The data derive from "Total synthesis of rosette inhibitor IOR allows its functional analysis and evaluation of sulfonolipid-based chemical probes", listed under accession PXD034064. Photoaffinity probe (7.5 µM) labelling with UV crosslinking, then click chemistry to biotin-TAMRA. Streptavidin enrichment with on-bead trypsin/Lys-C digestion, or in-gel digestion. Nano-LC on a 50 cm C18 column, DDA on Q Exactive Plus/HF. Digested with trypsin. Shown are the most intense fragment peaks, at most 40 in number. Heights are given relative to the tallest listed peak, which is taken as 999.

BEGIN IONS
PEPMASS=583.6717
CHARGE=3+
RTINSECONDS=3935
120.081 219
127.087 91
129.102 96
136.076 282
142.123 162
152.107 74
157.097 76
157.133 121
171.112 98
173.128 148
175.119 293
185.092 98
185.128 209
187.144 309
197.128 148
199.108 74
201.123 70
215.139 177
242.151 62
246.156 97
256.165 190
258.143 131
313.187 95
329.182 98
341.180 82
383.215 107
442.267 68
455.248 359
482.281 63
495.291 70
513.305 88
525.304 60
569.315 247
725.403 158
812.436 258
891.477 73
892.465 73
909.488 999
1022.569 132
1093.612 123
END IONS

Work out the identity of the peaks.
175.119 y1 +R | 383.215 y3 +AH | 482.281 y4 +V | 569.315 y5 +S | 725.403 y7 +GV | 812.436 y8 +S | 909.488 y9 +P | 455.248 y9 2+ | 1022.569 y10 +L | 1093.612 y11 +A | 215.139 b2 +LT | 891.477 y9-H2O | 892.465 y9-NH3 | 197.128 b2-H2O | 341.180 b4-H2O | 525.304 b6-H2O | 187.144 a2 | 129.102 internal-GV-CO | 157.097 internal-GV | 157.133 internal-LA-CO | 171.112 internal-GL | 185.092 internal-PS | 185.128 internal-LA | 242.151 internal-GLA | 256.165 internal-ALA | 258.143 internal-SGL | 329.182 internal-SGLA

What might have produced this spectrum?
* LTSGLALALPSGVSVAHR (prob. 99%)

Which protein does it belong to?
C2H2-type domain-containing protein (PTSG_04142, F2U6Q5, Salpingoeca rosetta), residues 544 to 561 (not unique: other genes encoding it, 1).

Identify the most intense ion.
m/z 909.488 is identified as y9, representing the last 9 residues (PSGVSVAHR), charge 1+.

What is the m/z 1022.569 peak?
The ion at m/z 1022.569 is y10, corresponding to the last 10 residues (LPSGVSVAHR), charge 1+.